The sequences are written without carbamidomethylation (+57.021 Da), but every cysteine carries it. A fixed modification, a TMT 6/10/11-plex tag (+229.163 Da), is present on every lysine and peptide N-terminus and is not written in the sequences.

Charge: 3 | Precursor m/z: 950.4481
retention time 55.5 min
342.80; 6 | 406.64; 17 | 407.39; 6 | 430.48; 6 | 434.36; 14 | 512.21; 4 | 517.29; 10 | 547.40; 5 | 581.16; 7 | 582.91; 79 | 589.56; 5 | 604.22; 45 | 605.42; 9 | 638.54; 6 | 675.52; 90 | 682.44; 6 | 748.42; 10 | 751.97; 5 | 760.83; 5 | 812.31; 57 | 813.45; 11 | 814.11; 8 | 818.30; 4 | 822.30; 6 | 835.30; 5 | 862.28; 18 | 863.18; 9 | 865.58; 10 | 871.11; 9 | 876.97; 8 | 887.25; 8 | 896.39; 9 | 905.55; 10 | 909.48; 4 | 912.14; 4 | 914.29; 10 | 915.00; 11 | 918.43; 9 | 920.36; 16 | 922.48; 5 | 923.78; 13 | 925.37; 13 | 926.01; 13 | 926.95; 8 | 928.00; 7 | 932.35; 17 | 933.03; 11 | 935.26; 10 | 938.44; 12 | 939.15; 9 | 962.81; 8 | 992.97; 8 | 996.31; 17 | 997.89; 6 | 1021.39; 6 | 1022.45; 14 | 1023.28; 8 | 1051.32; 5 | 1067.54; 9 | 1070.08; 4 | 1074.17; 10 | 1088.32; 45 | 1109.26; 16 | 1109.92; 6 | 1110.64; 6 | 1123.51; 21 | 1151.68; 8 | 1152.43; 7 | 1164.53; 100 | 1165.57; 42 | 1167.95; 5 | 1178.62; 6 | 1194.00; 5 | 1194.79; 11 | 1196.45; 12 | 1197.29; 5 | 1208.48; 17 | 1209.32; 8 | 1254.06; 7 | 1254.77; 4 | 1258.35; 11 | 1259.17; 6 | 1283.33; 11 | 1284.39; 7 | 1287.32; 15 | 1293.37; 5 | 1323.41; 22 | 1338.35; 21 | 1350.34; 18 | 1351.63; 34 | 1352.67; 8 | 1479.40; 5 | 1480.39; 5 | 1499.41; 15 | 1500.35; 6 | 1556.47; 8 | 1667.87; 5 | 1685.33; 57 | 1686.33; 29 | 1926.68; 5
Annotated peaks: 812.31: y7, 406.64: y7 2+, 925.37: y8 +L, 996.31: y9 +A, 1067.54: y10 +A, 1164.53: y11 +P, 582.91: y11 2+, 1293.37: y12 +E, 1350.34: y13 +G, 871.11: y17 2+, 914.29: y18 2+ +S, 1051.32: y20 2+ +NC, 1254.06: y25 2+, 517.29: b3 +LSS, 748.42: b6 +SGS, 862.28: b7 +N, 1022.45: b8 +C, 1109.26: b9 +S, 1196.45: b10 +S, 1283.33: b11 +S, 1499.41: b13 +SE, 1556.47: b14 +G, 1685.33: b15 +E, 962.81: b18 2+ +PAA, 1088.32: b20 2+ +LH, 1208.48: b23 2+ +AGI, 1338.35: b25 2+ +CV, 818.30: y16-H2O 2+, 905.55: y18-H2O 2+, 918.43: b17-H2O 2+, 604.22: y5 or b4, 675.52: y13 2+ or y6, 1123.51: y22 2+ or b21 2+, 813.45: y7 iso1, 863.18: b7 iso1, 1023.28: b8 iso1, 1165.57: y11 iso1, 1197.29: b10 iso1, 1284.39: b11 iso1, 1500.35: b13 iso1, 1686.33: b15 iso1
Peptide call: LSSSGSNCSSSSEGEPAALHAGICVR
Match probability: 99%
Elemental formula: C111[13C]4H190N35[15N]O44S2
Calculated mass: 2848.3283 Da
Error: -2.0 ppm
Explained intensity: 65%
Cleavages seen: 18 of 25
From protein: Ubiquitin carboxyl-terminal hydrolase 24 (Usp24, B1AY13)
Taxon: Mus musculus

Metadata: The study covers Homo sapiens and Mus musculus. Urea lysis, reduction/alkylation, methanol-chloroform precipitation, LysC/trypsin digestion, TMT10-plex labelling, basic-pH reversed-phase fractionation (12 fractions), nanoLC C18 with SPS-MS3 on an Orbitrap Fusion. Experimental condition: material: hippocampus; tmt channels: Ubqln2 knockout and wild type littermates mixed; method: TMT10-plex SPS-MS3, Orbitrap Fusion; fraction: 2. The protein sample was treated with trypsin for digestion. Fragmentation: CID. MS2 resolution: low (0.5 m/z tolerance).